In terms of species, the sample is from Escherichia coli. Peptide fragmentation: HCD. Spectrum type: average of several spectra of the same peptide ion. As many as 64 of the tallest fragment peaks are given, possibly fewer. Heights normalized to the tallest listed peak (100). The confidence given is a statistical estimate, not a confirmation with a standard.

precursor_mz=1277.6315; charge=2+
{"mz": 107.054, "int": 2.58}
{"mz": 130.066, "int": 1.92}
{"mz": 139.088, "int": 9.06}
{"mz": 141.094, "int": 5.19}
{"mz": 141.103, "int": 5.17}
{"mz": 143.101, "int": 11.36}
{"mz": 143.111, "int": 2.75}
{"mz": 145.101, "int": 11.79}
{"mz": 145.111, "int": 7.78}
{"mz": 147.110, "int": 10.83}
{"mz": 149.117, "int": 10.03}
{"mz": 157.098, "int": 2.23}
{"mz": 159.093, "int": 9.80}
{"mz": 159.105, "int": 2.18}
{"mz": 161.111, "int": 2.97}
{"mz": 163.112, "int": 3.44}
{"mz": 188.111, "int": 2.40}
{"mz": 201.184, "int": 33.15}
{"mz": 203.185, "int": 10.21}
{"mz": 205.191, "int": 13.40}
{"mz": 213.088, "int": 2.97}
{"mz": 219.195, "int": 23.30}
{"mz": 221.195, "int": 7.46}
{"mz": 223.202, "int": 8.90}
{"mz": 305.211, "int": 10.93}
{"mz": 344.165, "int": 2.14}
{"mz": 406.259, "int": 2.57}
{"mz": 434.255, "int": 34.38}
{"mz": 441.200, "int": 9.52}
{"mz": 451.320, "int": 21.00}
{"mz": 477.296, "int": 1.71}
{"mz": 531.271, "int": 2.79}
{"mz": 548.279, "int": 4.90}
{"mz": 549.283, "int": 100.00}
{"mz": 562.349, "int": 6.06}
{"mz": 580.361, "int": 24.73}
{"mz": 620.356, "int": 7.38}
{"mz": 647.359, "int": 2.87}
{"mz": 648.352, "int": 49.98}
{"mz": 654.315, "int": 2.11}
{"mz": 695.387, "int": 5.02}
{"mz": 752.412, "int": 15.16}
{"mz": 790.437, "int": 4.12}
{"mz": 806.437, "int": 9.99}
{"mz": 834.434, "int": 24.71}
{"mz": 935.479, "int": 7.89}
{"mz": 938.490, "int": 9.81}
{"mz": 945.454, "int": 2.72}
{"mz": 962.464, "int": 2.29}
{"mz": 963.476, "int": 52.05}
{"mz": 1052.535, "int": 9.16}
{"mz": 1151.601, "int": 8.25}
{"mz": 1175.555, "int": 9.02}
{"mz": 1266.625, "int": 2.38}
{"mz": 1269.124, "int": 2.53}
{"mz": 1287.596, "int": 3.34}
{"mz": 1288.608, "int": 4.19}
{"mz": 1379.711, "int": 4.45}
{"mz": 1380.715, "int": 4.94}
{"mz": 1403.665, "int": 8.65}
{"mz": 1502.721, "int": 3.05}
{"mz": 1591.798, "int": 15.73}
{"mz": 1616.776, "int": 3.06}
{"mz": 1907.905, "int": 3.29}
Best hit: [iTRAQ8plex]-EDVWEPDLDVNWGDEK[iTRAQ8plex] [99%]
PTMs: an iTRAQ 8-plex tag on the N-terminus and an iTRAQ 8-plex tag on K16 | Chemical formula: C100[13C]14H168N26[15N]2O38 | Calculated mass: 2553.2485 Da | Intensity explained: 69% | Backbone bonds with an ion: 14 of 15
Interpreted peaks: imm. W (159.093) | int. PD (213.088) | whole tag (305.211) | a1 (406.259) | b1 (434.255) | int. PDLD (441.200) | y1 (451.320) | b2-H2O (531.271) | b2 (549.283) | y2-H2O (562.349) | y2 (580.361) | a3 (620.356) | b3 (648.352) | int. PDLDVN (654.315) | y3 (695.387) | y4 (752.412) | a4 (806.437) | b4 (834.434) | a5 (935.479) | y5 (938.490) | b5-H2O (945.454) | b5 (963.476) | y6 (1052.535) | y7 (1151.601) | b7 (1175.555) | y8 (1266.625) | parent-NH3++ (1269.124) | y9 (1379.711) | y9 13C (1380.715) | b9 (1403.665) | b10 (1502.721) | y11 (1591.798) | b11 (1616.776)